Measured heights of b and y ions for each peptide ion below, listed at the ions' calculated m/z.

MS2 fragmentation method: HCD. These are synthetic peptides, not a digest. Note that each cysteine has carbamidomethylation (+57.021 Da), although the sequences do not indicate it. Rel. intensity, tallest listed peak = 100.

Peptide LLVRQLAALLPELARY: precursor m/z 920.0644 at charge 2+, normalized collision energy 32
1. 182.081: 4 "y1"
2. 227.175: 31 "b2"
3. 326.244: 6 "b3"
4. 338.182: 11 "y2"
5. 409.219: 7 "y3"
6. 433.285: 6 "b8++"
7. 482.345: 48 "b4"
8. 489.827: 11 "b9++"
9. 522.303: 73 "y4"
10. 523.306: 10 "y9++"
11. 546.369: 6 "b10++"
12. 610.404: 11 "b5"
13. 723.488: 8 "b6"
14. 748.399: 62 "y6"
15. 794.525: 10 "b7"
16. 806.980: 11 "y14++"
17. 829.527: 100 "b15++"
18. 861.483: 29 "y7"
19. 863.522: 6 "y15++"
20. 865.562: 20 "b8"
21. 974.567: 23 "y8"
22. 978.646: 34 "b9"
23. 1045.604: 27 "y9"
24. 1091.730: 80 "b10"
25. 1116.641: 35 "y10"
26. 1229.725: 19 "y11"
27. 1317.825: 40 "b12"
28. 1357.784: 32 "y12"
29. 1430.909: 6 "b13"
30. 1501.946: 6 "b14"

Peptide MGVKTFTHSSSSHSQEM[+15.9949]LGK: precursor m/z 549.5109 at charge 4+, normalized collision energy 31
1. 147.113: 53 "y1"
2. 159.113: 7 "y3++"
3. 189.069: 46 "b2"
4. 204.134: 42 "y2"
5. 288.138: 9 "b3"
6. 317.218: 16 "y3"
7. 404.697: 17 "y7++"
8. 451.731: 37 "b8++"
9. 463.219: 15 "b13+++"
10. 473.227: 20 "y8++"
11. 477.549: 16 "y13+++"
12. 492.230: 23 "b14+++"
13. 495.247: 18 "b9++"
14. 511.232: 8 "y14+++"
15. 516.743: 48 "y9++"
16. 534.916: 10 "b15+++"
17. 560.255: 9 "y15+++"
18. 560.259: 9 "y10++"
19. 577.930: 47 "b16+++"
20. 593.296: 25 "y5"
21. 593.937: 26 "y16+++"
22. 603.775: 36 "y11++"
23. 625.795: 14 "b12++"
24. 626.942: 42 "b17+++"
25. 636.635: 58 "y17+++"
26. 647.291: 100 "y12++"
27. 664.349: 9 "b6"
28. 669.658: 18 "y18+++"
29. 688.665: 95 "y19+++"
30. 715.820: 24 "y13++"
31. 721.355: 23 "y6"
32. 765.396: 30 "b7"
33. 766.344: 19 "y14++"
34. 808.387: 57 "y7"
35. 839.878: 14 "y15++"
36. 866.391: 7 "b16++"
37. 890.402: 32 "y16++"
38. 939.909: 12 "b17++"
39. 945.446: 13 "y8"
40. 954.449: 10 "y17++"

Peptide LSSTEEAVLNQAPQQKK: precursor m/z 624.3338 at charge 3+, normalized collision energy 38
1. 147.113: 24 "y1"
2. 201.123: 27 "b2"
3. 275.208: 10 "y2"
4. 314.692: 4 "y5++"
5. 403.266: 14 "y3"
6. 527.804: 8 "y9++"
7. 628.378: 100 "y5"
8. 699.415: 38 "y6"
9. 792.423: 4 "y14++"
10. 817.394: 3 "b8"
11. 827.473: 8 "y7"
12. 941.516: 35 "y8"
13. 1054.600: 40 "y9"
14. 1153.669: 12 "y10"
15. 1224.706: 9 "y11"

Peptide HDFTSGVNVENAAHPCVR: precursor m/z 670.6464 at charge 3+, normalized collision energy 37
1. 175.119: 55 "y1"
2. 253.093: 43 "b2"
3. 531.271: 100 "y4"
4. 588.241: 10 "b5"
5. 636.286: 12 "b12++"
6. 645.263: 25 "b6"
7. 668.330: 39 "y5"
8. 739.367: 31 "y6"
9. 744.331: 17 "b7"
10. 810.404: 16 "y7"
11. 858.374: 21 "b8"
12. 924.447: 31 "y8"
13. 1053.489: 25 "y9"

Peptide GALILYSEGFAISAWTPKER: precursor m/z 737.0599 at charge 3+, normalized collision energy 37
1. 129.066: 2 "b2"
2. 175.119: 23 "y1"
3. 242.150: 92 "b3"
4. 355.234: 29 "b4"
5. 487.756: 7 "y8++"
6. 529.309: 44 "y4"
7. 630.357: 21 "y5"
8. 789.899: 7 "y14++"
9. 816.436: 32 "y6"
10. 871.431: 6 "y15++"
11. 887.473: 35 "y7"
12. 974.505: 100 "y8"
13. 1087.589: 40 "y9"
14. 1158.627: 43 "y10"
15. 1305.695: 6 "y11"
16. 1362.716: 19 "y12"
17. 1491.759: 6 "y13"
18. 1578.791: 6 "y14"
19. 1579.816: 7 "b15"

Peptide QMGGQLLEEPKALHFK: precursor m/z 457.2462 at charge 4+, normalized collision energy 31
1. 147.113: 23 "y1"
2. 260.106: 7 "b2"
3. 294.181: 32 "y2"
4. 317.128: 4 "b3"
5. 372.232: 3 "y6++"
6. 374.149: 28 "b4"
7. 404.564: 7 "y10+++"
8. 420.758: 80 "y7++"
9. 431.240: 16 "y3"
10. 485.279: 8 "y8++"
11. 502.208: 38 "b5"
12. 544.324: 9 "y4"
13. 549.801: 54 "y9++"
14. 606.343: 100 "y10++"
15. 615.292: 9 "b6"
16. 615.361: 15 "y5"
17. 662.885: 33 "y11++"
18. 743.456: 9 "y6"
19. 783.936: 2 "y14++"
20. 840.509: 55 "y7"
21. 969.552: 9 "y8"
22. 1098.594: 6 "y9"

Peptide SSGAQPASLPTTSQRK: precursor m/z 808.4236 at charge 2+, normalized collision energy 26
1. 232.093: 4 "b3"
2. 303.130: 19 "b4"
3. 303.214: 2 "y2"
4. 431.188: 30 "b5"
5. 518.305: 3 "y4"
6. 528.241: 1 "b6"
7. 593.333: 39 "y11++"
8. 599.278: 5 "b7"
9. 619.352: 2 "y5"
10. 657.362: 9 "y12++"
11. 686.310: 3 "b8"
12. 692.881: 5 "y13++"
13. 721.392: 11 "y14++"
14. 735.371: 1 "b15++"
15. 764.908: 2 "y15++"
16. 799.394: 25 "b9"
17. 817.453: 56 "y7"
18. 930.537: 10 "y8"
19. 1017.569: 14 "y9"
20. 1088.606: 5 "y10"
21. 1185.659: 100 "y11"
22. 1313.717: 4 "y12"

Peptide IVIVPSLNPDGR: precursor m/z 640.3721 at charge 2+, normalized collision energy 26
1. 175.119: 1 "y1"
2. 213.160: 26 "b2"
3. 232.140: 2 "y2"
4. 326.244: 41 "b3"
5. 425.312: 12 "b4"
6. 428.220: 22 "y8++"
7. 444.220: 2 "y4"
8. 477.754: 6 "y9++"
9. 522.365: 1 "b5"
10. 534.296: 1 "y10++"
11. 558.263: 2 "y5"
12. 583.830: 1 "y11++"
13. 671.347: 1 "y6"
14. 722.481: 1 "b7"
15. 758.379: 2 "y7"
16. 855.432: 100 "y8"
17. 954.500: 12 "y9"
18. 1067.584: 14 "y10"
19. 1166.653: 1 "y11"

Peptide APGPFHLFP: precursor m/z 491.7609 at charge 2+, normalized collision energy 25
1. 116.071: 78 "y1"
2. 263.139: 21 "y2"
3. 434.229: 37 "b8++"
4. 456.242: 55 "y8++"
5. 720.383: 34 "b7"
6. 814.425: 23 "y7"
7. 867.451: 100 "b8"

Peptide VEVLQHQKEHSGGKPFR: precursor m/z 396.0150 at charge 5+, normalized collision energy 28
1. 175.119: 23 "y1"
2. 183.117: 26 "y4+++"
3. 202.124: 6 "y5+++"
4. 210.124: 37 "y3++"
5. 229.118: 28 "b2"
6. 322.187: 14 "y2"
7. 374.709: 21 "y7++"
8. 419.240: 70 "y3"
9. 443.238: 13 "y8++"
10. 458.237: 5 "b12+++"
11. 469.913: 55 "y12+++"
12. 477.244: 10 "b13+++"
13. 507.759: 11 "y9++"
14. 512.599: 18 "y13+++"
15. 550.294: 100 "y14+++"
16. 571.807: 8 "y10++"
17. 583.317: 10 "y15+++"
18. 635.836: 9 "y11++"
19. 661.378: 11 "y6"
20. 704.366: 23 "y12++"
21. 748.410: 12 "y7"
22. 885.469: 5 "y8"

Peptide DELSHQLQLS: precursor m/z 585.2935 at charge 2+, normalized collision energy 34
1. 106.050: 33 "y1"
2. 110.071: 16 "imm(H)"
3. 219.134: 74 "y2"
4. 245.077: 100 "b2"
5. 347.193: 5 "y3"
6. 355.659: 11 "b6++"
7. 358.161: 10 "b3"
8. 412.201: 17 "b7++"
9. 445.193: 4 "b4"
10. 476.230: 12 "b8++"
11. 532.772: 4 "b9++"
12. 582.252: 25 "b5"
13. 710.310: 95 "b6"
14. 725.394: 4 "y6"
15. 812.426: 5 "y7"
16. 823.394: 96 "b7"
17. 925.510: 4 "y8"
18. 951.453: 92 "b8"
19. 1064.537: 3 "b9"

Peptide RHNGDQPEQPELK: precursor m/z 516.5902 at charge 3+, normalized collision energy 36
1. 147.113: 20 "y1"
2. 147.587: 3 "b2++"
3. 204.609: 13 "b3++"
4. 233.119: 13 "b4++"
5. 243.650: 1 "y4++"
6. 260.197: 29 "y2"
7. 290.633: 46 "b5++"
8. 294.167: 17 "b2"
9. 354.662: 20 "b6++"
10. 389.239: 3 "y3"
11. 408.210: 6 "b3"
12. 420.727: 12 "y7++"
13. 465.232: 7 "b4"
14. 467.710: 5 "b8++"
15. 486.292: 59 "y4"
16. 531.739: 2 "b9++"
17. 580.259: 100 "b5"
18. 580.266: 100 "b10++"
19. 614.351: 6 "y5"
20. 708.317: 39 "b6"
21. 743.393: 12 "y6"
22. 840.446: 33 "y7"
23. 934.413: 5 "b8"
24. 1062.471: 1 "b9"